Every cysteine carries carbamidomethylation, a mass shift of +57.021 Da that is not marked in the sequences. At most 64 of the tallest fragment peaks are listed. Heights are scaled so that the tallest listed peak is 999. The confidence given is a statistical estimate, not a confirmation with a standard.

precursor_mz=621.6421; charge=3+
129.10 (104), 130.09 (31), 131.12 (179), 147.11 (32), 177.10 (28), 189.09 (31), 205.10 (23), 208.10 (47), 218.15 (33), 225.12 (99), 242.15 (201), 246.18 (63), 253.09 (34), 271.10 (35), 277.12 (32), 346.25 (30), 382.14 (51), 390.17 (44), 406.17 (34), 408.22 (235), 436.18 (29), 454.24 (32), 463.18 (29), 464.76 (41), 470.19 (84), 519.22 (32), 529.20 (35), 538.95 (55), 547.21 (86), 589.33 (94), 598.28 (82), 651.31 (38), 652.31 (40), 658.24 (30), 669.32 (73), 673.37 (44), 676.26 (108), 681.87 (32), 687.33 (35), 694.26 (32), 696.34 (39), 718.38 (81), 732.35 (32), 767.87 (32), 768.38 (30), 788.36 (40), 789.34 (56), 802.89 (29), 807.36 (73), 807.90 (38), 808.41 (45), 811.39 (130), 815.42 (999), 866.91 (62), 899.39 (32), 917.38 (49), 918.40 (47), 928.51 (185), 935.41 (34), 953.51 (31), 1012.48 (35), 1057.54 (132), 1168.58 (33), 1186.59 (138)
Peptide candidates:
#1 LQSGSGFEELPENEKAK, 99%
Modified residues: none
Molecular formula: C80H127N21O30
Mass error: -0.7 ppm
Share of listed intensity explained: 68%
Bond coverage: 11 of 16
Protein match: FMN dependent NADH:quinone oxidoreductase (azoR, A0ABM5M1B0)
Protein's organism: Bacillus atrophaeus
Residues whose order the peaks leave open: L1-Q2, G4-F7, N13-E14
Ions assigned: 129.10 [y1-H2O], 130.09 [y1-NH3], 147.11 [y1], 177.10 [internal-GF-CO], 205.10 [internal-GF], 218.15 [y2], 225.12 [b2-NH3], 242.15 [b2], 277.12 [internal-FE], 346.25 [y3], 408.22 [y7++], 463.18 [internal-GFEE], 464.76 [y8++], 470.19 [internal-PENE], 589.33 [y5], 598.28 [internal-PENEK], 669.32 [internal-PENEKA], 687.33 [y12-NH3++], 718.38 [y6], 767.87 [y14++], 788.36 [b8-H2O], 789.34 [b8-NH3], 811.39 [y15++], 815.42 [y7], 866.91 [y16-NH3++], 918.40 [b9-NH3], 928.51 [y8], 935.41 [b9], 1057.54 [y9], 1168.58 [y10-H2O], 1186.59 [y10]

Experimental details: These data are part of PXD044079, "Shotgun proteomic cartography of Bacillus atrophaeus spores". Derived from Bacillus atrophaeus ATCC 9372. Sample details: strain: ATCC 9372; material: spores; extract: SDS-PAGE single band, trypsin digest. Protease used: trypsin. The measurements were made on Q Exactive HF.